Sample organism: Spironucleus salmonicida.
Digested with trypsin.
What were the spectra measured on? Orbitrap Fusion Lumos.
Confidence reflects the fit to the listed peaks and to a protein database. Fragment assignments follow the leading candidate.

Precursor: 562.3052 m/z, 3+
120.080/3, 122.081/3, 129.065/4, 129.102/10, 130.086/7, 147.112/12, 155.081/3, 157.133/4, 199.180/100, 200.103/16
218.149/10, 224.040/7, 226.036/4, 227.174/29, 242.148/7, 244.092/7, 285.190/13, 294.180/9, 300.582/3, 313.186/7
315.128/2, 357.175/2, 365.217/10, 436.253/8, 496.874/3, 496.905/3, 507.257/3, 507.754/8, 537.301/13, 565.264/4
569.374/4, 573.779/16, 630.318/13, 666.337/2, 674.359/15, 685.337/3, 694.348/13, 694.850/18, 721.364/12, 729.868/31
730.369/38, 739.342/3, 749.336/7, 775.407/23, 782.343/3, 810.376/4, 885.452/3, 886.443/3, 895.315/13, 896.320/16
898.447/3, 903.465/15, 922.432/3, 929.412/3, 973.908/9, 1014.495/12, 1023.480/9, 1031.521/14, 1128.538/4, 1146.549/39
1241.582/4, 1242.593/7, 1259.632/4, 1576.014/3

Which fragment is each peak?
F immonium at 120.08, AG internal at 129.07, y1-H2O+ at 129.10, y1-NH3+ at 130.09, y1+ at 147.11, a2+ at 199.18, AGA internal at 200.10, y2+ at 218.15, b2+ at 227.17, IAG internal at 242.15, DQ internal at 244.09, IAGA internal at 313.19, IDQ internal at 357.18, y3+ at 365.22, y4+ at 436.25, y9-H2O++ at 507.26, y9-NH3++ at 507.75, y5+ at 537.30, y10-NH3++ at 565.26, y10++ at 573.78, y11++ at 630.32, y6+ at 674.36, y13-H2O++ at 685.34, y13++ at 694.35, y13++ isotope at 694.85, y14++ at 729.87, y14++ isotope at 730.37, y7+ at 775.41, y8-H2O+ at 885.45, y8-NH3+ at 886.44, y8+ at 903.47, y9-NH3+ at 1014.50, y9+ at 1031.52, y10-H2O+ at 1128.54, y10+ at 1146.55, y11+ at 1259.63

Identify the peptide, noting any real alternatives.
1) LIAGAIDQQTHTAFAK, probability 99%

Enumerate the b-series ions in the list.
b2.

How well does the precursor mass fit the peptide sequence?
The calculated m/z is 562.3054, so the error is -0.4 ppm.

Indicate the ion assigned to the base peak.
At m/z 199.180: a2+, corresponding to the first 2 residues (LI), charge 1+, minus CO.

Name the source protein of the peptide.
Clathrin heavy chain (SS50377_14164, V6LQ88), residues 949 to 964.